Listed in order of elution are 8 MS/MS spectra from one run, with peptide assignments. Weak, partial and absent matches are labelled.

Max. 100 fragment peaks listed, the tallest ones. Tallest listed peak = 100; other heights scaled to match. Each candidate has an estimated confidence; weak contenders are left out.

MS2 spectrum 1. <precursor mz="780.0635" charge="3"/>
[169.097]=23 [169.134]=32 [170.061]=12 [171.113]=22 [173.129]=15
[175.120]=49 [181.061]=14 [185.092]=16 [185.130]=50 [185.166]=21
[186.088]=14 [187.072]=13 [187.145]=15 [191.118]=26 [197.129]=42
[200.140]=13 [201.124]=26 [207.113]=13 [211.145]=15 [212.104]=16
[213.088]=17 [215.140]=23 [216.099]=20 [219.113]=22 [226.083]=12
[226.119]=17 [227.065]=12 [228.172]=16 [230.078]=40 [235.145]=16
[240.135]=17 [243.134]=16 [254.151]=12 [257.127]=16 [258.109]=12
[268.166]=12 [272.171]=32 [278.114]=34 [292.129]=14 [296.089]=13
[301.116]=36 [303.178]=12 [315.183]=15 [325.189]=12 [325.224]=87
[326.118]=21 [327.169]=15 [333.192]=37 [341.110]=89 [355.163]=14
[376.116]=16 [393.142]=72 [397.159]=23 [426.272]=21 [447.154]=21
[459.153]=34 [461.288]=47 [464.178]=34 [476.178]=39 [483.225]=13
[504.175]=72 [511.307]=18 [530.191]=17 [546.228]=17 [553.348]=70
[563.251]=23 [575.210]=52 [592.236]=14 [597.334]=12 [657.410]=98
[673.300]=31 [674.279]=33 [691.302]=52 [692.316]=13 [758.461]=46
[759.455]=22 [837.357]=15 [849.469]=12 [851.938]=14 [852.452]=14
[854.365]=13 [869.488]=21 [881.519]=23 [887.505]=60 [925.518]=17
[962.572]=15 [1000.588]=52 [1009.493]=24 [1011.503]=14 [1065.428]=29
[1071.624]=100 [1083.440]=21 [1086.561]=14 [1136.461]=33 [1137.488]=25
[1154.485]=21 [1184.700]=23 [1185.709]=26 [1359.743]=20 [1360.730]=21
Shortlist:
* QN(+0.98)NYAVYNDAIAIETPVKWK (fairly high, 95%)
Precursor error: +1.9 ppm
Order taken from the database: Q1-A5, N8-D9, P16-V17, W19-K20
Matched peaks: {"a2": 216.099, "b2-H2O": 226.083, "b2-NH3": 227.065, "y4-NH3²⁺": 272.171, "int NDA": 301.116, "y2-H2O": 315.183, "int PVK": 325.224, "y2": 333.192, "b3-NH3": 341.110, "int N(+0.98)NY": 393.142, "int TPVK": 426.272, "y3": 461.288, "int N(+0.98)NYA": 464.178, "b4-NH3": 504.175, "int PVKW": 511.307, "b5-NH3": 575.210, "b5": 592.236, "y5": 657.410, "b6-H2O": 673.300, "b6-NH3": 674.279, "b6": 691.302, "y6": 758.461, "b7-NH3": 837.357, "b7": 854.365, "y7-H2O": 869.488, "y7": 887.505, "y8": 1000.588, "b9-H2O": 1065.428, "y9": 1071.624, "b9": 1083.440, "b10-H2O": 1136.461, "b10": 1154.485, "y10": 1184.700, "y10 M+1": 1185.709}

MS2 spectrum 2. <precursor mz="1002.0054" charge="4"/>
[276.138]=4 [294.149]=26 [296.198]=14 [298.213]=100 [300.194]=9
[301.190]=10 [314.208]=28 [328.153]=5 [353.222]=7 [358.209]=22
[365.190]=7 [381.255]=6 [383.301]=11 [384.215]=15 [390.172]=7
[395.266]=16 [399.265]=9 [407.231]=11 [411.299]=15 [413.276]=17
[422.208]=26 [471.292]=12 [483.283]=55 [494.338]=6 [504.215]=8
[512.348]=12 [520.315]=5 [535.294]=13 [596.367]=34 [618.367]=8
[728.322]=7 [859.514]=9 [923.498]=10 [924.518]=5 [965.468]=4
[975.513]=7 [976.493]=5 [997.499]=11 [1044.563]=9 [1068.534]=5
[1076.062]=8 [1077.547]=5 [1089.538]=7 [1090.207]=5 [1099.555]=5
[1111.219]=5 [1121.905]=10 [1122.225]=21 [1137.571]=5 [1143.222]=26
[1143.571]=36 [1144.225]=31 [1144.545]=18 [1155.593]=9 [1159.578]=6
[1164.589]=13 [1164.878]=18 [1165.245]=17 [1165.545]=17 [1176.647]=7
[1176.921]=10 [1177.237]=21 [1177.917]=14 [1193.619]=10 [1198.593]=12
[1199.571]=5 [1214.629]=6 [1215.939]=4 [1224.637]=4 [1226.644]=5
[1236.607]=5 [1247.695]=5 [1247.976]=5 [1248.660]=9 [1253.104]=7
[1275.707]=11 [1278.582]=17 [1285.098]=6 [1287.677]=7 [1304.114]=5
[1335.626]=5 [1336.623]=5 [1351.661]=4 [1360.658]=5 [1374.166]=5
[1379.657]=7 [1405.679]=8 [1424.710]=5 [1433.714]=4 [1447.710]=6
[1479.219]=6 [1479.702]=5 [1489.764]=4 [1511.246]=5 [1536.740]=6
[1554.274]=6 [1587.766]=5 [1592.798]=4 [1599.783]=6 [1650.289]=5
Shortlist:
* VVVITPEYNPTAYRADYWMPLRPESDGSLFLGAM(+15.99)K isolated at M+2 (low, 55%)
* none of these (low, 45%)
Matched peaks: {"y2-H2O": 276.138, "y2": 294.149, "b3": 298.213, "y3-CH4SO": 301.190, "y4-CH4SO": 358.209, "y3": 365.190, "a4": 383.301, "b4": 411.299, "y4": 422.208, "y5-CH4SO": 471.292, "b5-H2O": 494.338, "b5": 512.348, "y5": 535.294, "y6-CH4SO": 618.367, "y23-NH3²⁺": 1351.661}

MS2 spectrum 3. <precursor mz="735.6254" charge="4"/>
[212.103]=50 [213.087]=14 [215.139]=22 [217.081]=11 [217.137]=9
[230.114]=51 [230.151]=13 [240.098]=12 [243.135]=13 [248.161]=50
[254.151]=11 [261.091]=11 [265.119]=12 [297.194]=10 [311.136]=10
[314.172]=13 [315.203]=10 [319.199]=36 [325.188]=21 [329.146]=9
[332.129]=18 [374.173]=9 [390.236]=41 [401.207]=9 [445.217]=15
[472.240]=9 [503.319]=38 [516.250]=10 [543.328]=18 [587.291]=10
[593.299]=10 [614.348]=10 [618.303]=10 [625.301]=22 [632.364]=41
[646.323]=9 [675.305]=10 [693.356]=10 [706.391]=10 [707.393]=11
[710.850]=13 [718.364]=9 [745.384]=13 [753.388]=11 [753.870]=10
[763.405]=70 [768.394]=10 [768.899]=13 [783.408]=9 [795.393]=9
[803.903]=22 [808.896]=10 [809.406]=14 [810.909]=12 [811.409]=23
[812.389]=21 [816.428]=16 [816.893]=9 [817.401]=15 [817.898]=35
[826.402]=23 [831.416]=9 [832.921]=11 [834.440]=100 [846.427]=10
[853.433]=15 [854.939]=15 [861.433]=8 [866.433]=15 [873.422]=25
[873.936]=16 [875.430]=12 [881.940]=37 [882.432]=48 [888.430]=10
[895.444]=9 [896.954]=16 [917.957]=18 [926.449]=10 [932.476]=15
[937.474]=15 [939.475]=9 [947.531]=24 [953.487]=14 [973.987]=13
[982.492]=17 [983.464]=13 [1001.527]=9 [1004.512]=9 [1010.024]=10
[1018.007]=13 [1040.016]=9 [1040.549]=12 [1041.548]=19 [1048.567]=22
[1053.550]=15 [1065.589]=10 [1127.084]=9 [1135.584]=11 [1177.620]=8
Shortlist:
* AASLEAQLAGLQGISGEKETLAMELAATK with a potassium ion in place of a proton (+37.956 Da); the site is not settled (fairly high, 90%)
Matched peaks: {"b3-H2O": 212.103, "int TL": 215.139, "b3": 230.114, "y2-H2O": 230.151, "int LE": 243.135, "y2": 248.161, "int ME": 261.091, "int EAQ-H2O": 311.136, "int LEA": 314.172, "y3": 319.199, "b4-H2O": 325.188, "int EAQ": 329.146, "int AME": 332.129, "int MEL": 374.173, "y4": 390.236, "int ASLE": 401.207, "b5": 472.240, "y5": 503.319, "y6-H2O": 614.348, "y6": 632.364, "y7-H2O": 745.384, "y7": 763.405, "y15²⁺": 808.896, "y8-H2O": 816.428, "y8": 834.440, "y25³⁺": 866.433, "b18-NH3²⁺": 873.422, "b18²⁺": 881.940, "b10-NH3": 895.444, "y9": 947.531, "y10": 1048.567, "y11": 1177.620}

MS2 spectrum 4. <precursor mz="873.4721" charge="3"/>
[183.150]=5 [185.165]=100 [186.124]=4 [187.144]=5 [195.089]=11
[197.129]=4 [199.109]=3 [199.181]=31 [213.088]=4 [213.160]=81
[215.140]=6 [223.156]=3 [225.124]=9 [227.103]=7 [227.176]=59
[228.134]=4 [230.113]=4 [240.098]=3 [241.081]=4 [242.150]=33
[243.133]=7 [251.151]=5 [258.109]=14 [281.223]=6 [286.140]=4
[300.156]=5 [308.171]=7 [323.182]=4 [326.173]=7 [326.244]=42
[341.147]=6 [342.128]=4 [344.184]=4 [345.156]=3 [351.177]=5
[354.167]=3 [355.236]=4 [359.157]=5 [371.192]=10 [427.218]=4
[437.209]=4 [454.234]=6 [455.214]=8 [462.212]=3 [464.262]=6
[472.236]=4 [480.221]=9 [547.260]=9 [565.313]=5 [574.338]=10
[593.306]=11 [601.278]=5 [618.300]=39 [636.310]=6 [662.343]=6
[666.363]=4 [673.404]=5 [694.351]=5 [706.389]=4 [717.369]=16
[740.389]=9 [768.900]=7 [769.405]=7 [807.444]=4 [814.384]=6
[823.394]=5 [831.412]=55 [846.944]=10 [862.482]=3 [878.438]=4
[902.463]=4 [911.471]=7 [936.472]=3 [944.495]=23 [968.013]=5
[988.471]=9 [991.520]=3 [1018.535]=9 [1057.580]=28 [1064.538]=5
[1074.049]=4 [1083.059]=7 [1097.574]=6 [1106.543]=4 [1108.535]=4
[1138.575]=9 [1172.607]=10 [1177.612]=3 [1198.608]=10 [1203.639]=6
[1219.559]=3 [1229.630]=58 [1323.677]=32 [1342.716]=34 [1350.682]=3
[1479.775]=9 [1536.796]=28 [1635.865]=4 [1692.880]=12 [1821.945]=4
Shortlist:
* VILQETLEGVGHLGDLINVAD(-18.01)GFAR (fairly high, 85%)
* none of these (very low, 15%)
Precursor error: +3.1 ppm
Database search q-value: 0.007
Order taken from the database: V1-I2, D21-R25
Matched peaks: {"a2": 185.165, "int TL-CO": 187.144, "int GH": 195.089, "int TL-H2O": 197.129, "int IL-CO": 199.181, "b2": 213.160, "int TL": 215.140, "int HL-CO": 223.156, "int LE-H2O": 225.124, "int IL": 227.176, "int IN": 228.134, "int QE-CO": 230.113, "int QE-H2O": 240.098, "int LQ": 242.150, "int LE": 243.133, "int HL": 251.151, "int QE": 258.109, "int EGV": 286.140, "int LEG": 300.156, "int GHL": 308.171, "int ETL-H2O": 326.173, "b3": 326.244, "int QET-H2O": 341.147, "int ETL": 344.184, "int GVGH": 351.177, "int ILQ": 355.236, "int QET": 359.157, "int LQE": 371.192, "y5": 547.260, "y6-NH3": 601.278, "y6": 618.300, "y7": 717.369, "y14²⁺": 740.389, "y15²⁺": 768.900, "y15²⁺ M+1": 769.405, "y8-NH3": 814.384, "y8": 831.412, "y17²⁺": 846.944, "y18-H2O²⁺": 902.463, "y18²⁺": 911.471, "y9": 944.495, "y19²⁺": 968.013, "y20²⁺": 1018.535, "y10": 1057.580, "y21-H2O²⁺": 1074.049, "y21²⁺": 1083.059, "y22-NH3²⁺": 1138.575, "y11": 1172.607, "y12": 1229.630, "y13": 1342.716, "y14": 1479.775, "y15": 1536.796, "y16": 1635.865, "y17": 1692.880}

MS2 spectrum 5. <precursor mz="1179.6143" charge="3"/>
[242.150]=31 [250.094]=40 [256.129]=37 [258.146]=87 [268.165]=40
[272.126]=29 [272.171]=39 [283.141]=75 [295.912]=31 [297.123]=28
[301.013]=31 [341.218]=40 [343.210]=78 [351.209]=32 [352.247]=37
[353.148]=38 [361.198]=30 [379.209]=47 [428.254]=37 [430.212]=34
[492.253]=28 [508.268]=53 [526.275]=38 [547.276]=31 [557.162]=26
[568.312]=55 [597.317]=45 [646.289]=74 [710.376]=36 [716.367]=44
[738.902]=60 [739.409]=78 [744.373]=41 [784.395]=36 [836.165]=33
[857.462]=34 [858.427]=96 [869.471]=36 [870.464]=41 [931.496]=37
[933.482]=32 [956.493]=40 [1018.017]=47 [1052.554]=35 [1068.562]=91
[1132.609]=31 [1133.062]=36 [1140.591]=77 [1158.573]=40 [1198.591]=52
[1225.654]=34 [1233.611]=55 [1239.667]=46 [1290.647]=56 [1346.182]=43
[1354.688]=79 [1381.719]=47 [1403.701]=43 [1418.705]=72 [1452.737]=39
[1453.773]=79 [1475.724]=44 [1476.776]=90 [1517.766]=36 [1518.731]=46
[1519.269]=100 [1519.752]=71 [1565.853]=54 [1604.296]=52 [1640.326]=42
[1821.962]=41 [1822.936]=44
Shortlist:
* SAVAGLSLEQLAMQ(+0.98)TGLSADDFREIAGIFAEAPR isolated at M+1 (medium, 75%)
* SAVAGLSLEQLAMQTGLSADDFREIAGIFAEAPR isolated at M+2 (very low, 10%)
* none of these (very low, 15%)
Either deamidation, or the instrument picked a heavier isotope.
Matched peaks (best match): {"int AVA": 242.150, "b3": 258.146, "int AEA": 272.126, "y2": 272.171, "int VAGL": 341.218, "y3": 343.210, "b7-H2O": 568.312, "y13²⁺": 738.902, "y13²⁺ M+1": 739.409, "y9": 931.496, "b10": 956.493, "y19²⁺": 1018.017, "b11-NH3": 1052.554, "y21²⁺": 1133.062, "y22²⁺": 1198.591, "y24²⁺": 1290.647, "y25-NH3²⁺": 1346.182, "y25²⁺": 1354.688, "y27²⁺": 1475.724, "y13": 1476.776, "y28²⁺": 1519.269, "y30²⁺": 1604.296}

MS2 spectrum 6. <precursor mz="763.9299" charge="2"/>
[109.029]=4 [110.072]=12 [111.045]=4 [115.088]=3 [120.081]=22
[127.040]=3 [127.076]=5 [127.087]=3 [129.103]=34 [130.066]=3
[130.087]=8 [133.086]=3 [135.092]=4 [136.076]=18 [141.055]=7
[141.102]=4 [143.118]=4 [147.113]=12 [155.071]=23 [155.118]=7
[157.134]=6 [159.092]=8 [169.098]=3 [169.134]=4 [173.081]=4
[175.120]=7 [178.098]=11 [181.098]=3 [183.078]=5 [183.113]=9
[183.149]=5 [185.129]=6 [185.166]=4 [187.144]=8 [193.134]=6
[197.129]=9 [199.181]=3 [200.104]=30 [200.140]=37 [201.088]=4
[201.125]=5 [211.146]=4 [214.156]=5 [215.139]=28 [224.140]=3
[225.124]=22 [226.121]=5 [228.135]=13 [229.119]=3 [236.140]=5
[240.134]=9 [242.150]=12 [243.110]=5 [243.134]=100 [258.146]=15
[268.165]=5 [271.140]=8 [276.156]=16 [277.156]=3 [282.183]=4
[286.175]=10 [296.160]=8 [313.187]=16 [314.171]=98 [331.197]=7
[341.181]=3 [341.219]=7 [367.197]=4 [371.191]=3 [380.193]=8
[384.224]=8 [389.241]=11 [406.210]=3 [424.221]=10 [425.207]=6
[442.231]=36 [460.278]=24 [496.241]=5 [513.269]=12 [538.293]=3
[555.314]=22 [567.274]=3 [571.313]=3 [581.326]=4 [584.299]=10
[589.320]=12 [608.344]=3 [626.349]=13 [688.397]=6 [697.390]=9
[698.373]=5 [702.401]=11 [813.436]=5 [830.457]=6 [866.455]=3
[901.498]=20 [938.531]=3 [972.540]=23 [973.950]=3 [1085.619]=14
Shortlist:
* (+27.99)-TLAQLAAQLEAIEK (fairly high, 85%)
* none of these (very low, 15%)
Precursor error: +6.6 ppm
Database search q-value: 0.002
Order taken from the database: T1-L2
Matched peaks: {"y1-H2O": 129.103, "y1-NH3": 130.087, "y1": 147.113, "int LA-CO": 157.134, "int EA-H2O": 183.078, "int LA": 185.129, "int AQ": 200.104, "int EA": 201.088, "int QL-CO": 214.156, "a2": 215.139, "b2-H2O": 225.124, "int QL": 242.150, "b2": 243.134, "y2-H2O": 258.146, "int AAQ": 271.140, "y2": 276.156, "a3": 286.175, "b3-H2O": 296.160, "int LAQ": 313.187, "b3": 314.171, "int QLE": 371.191, "int AQLA": 384.224, "y3": 389.241, "b4-H2O": 424.221, "b4-NH3": 425.207, "b4": 442.231, "y4": 460.278, "b5-NH3": 538.293, "b5": 555.314, "y5-H2O": 571.313, "y5": 589.320, "b6-H2O": 608.344, "b6": 626.349, "b7": 697.390, "y6": 702.401, "y7-NH3": 813.436, "y7": 830.457, "y8": 901.498, "b9": 938.531, "y9": 972.540, "y10": 1085.619}

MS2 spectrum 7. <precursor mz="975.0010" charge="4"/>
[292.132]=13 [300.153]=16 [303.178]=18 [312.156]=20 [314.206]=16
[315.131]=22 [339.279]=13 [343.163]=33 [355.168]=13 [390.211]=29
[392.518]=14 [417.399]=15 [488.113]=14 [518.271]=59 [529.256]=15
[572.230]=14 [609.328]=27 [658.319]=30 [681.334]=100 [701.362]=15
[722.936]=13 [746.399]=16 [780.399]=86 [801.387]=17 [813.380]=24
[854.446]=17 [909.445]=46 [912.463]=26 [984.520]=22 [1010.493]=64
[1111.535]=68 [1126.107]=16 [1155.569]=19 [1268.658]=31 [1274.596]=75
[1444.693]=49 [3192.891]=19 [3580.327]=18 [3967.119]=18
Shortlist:
* GAEDAQQLVKDLWDLTVLLDNLGLYTTEVYQQSR isolated at M+2 (low, 50%)
* GAEDAQQLVKDLWDLTVLLDN(+0.98)LGLYTTEVYQQSR isolated at M+1 (very low, 35%)
Either deamidation, or the instrument picked a heavier isotope.
Matched peaks (best match): {"int YQ": 292.132, "int LTV": 314.206, "int DAQ": 315.131, "int LDN": 343.163, "y3": 390.211, "y4": 518.271, "b6": 572.230, "y5": 681.334, "y6": 780.399, "b8": 813.380, "y7": 909.445, "y8": 1010.493, "y9": 1111.535, "b11": 1155.569, "b12": 1268.658, "y10": 1274.596, "y12": 1444.693}

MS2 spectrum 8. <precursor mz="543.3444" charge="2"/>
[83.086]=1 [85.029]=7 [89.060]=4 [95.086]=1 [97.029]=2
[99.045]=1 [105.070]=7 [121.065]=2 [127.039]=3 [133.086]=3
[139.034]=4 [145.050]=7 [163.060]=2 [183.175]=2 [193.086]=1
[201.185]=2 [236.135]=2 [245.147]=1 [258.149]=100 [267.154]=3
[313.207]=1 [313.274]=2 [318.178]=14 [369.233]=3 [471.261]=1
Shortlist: none found

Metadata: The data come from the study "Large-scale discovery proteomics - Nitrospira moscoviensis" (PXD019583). Biological source: Nitrospira moscoviensis. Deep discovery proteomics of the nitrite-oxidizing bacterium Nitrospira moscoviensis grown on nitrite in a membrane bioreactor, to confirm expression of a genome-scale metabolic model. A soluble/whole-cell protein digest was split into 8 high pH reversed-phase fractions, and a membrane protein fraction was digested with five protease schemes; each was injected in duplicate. The sample: strain: M-1; genome: NZ_CP011801.1; material: cells; medium: NOB mineral salts medium with nitrite; setting: membrane bioreactor, steady state; extract: membrane protein fraction (DDM solubilised). Proteins were digested with trypsin. Acquired on Q Exactive.